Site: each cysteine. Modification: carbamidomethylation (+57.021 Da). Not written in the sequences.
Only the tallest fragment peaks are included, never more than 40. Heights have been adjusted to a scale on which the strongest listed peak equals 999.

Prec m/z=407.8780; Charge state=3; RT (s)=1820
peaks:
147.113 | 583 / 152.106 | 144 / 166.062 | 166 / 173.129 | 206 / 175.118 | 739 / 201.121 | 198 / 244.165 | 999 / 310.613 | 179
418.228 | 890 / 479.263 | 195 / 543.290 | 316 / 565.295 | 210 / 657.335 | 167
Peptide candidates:
  RKEENFSSPK (confidence 99%)
PTMs: none; Formula: C52H84N16O18; Matched intensity: 63%; Cleavages seen: 5 of 9; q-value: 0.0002; Protein's organism: Homo sapiens; Precursor neutral mass: 1220.612 Da
Peak assignments: 147.113 is y1, 244.165 is y2, 418.228 is y4, 565.295 is y5, 543.290 is b4, 657.335 is b5

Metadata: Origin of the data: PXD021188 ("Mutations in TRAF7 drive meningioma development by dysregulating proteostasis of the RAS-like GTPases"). The sample was prepared from Homo sapiens. Conditions of this sample: material: primary meningeal cells; extract: tryptic digest, total proteome. Proteins were cut into peptides with trypsin. The data come from Q Exactive HF.